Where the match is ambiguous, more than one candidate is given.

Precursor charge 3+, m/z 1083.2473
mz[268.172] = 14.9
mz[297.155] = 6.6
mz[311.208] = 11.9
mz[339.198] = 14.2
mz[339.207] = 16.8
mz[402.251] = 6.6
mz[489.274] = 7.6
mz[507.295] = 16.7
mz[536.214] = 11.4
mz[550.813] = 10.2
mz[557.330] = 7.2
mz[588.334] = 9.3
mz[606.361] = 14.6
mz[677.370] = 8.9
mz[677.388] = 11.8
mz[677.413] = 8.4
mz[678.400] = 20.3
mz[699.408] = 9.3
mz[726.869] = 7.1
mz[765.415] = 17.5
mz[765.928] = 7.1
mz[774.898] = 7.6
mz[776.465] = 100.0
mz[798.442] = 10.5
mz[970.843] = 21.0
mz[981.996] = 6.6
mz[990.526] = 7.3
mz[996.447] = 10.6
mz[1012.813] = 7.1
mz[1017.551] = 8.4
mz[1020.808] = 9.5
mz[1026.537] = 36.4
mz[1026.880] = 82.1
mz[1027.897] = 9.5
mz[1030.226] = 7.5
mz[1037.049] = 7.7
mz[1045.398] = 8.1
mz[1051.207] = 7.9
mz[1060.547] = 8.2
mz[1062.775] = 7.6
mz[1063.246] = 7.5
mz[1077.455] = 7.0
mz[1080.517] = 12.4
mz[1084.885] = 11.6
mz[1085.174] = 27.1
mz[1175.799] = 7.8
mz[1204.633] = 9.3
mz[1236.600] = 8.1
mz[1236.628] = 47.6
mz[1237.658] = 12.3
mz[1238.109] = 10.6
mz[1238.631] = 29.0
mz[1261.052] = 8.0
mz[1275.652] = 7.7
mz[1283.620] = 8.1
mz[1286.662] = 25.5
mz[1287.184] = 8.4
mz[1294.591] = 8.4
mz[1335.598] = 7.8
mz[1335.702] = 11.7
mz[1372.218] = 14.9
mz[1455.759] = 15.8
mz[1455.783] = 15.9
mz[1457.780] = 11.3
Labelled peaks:
402.251  y3
489.274  y4
699.408  y6
677.370  y12^2
1060.547  y20^2
1236.628  y24^2
1335.702  y26^2
1026.537  y31^3
339.198  b4
507.295  b6
677.388  b8
776.465  b9
311.208  a4
1026.880  y31^3 iso1
ID: VAPAPAAVVPPTGP[Oxidation]GMAPVPTGVFTDIPISNIR, carrying a sodium ion in place of a proton (+21.982 Da) at an undetermined site
Estimated probability: 0.20
Close rivals: VAPAPAAVVPPTGPGM[Oxidation]APVPTGVFTDIPISNIR and a sodium ion in place of a proton (+21.982 Da), position not fixed by the fragments [0.15]
Measured neutral mass: 3246.720 Da

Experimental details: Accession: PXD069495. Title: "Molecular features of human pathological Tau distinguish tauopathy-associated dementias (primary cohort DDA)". Source organism: Homo sapiens. Conditions of this sample: material: cerebral cortex; clinical group: chronic traumatic encephalopathy; extract: sarkosyl-insoluble fraction. Proteolysis: trypsin. Analysis was carried out on timsTOF Pro.